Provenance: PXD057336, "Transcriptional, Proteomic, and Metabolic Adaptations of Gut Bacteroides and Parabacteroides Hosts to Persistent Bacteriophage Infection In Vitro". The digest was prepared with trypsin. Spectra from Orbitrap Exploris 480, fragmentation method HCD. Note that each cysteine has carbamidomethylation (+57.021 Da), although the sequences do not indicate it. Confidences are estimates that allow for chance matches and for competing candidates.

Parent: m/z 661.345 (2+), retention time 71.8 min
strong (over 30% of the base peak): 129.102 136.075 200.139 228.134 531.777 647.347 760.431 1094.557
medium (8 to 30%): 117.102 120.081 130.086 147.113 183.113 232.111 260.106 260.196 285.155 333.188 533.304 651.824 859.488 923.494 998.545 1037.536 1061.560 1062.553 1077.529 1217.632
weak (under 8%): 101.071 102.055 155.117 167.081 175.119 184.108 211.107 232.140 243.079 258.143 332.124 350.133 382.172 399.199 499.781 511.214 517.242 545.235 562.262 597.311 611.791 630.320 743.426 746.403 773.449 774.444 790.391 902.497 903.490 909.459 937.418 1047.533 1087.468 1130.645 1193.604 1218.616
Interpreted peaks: y1 +R at 175.119; y2 +G at 232.140; y3 +T at 333.188; y5 +SI at 533.304; y6 +N at 647.347; y7 +I at 760.431; y8 +Y at 923.494; y9 +N at 1037.536; y10 +G at 1094.557; b2 +NL at 228.134; b3 +G at 285.155; b4 +N at 399.199; b5 +Y at 562.262; y6-NH3 at 630.320; y10-NH3 at 1077.529; b2-NH3 at 211.107; b4-NH3 at 382.172; b5-NH3 at 545.235; a2 at 200.139; imm(Y) at 136.075
Best hit: NLGNYINSITGR
Probability: 99%
Also possible: none found
Chemical formula: C56H92N18O19 | Monoisotopic mass: 1320.6786 Da | Matched intensity: 54% | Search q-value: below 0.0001 | Measured neutral mass: 1320.675 Da | Residues whose order the peaks leave open: N1-L2, S8-I9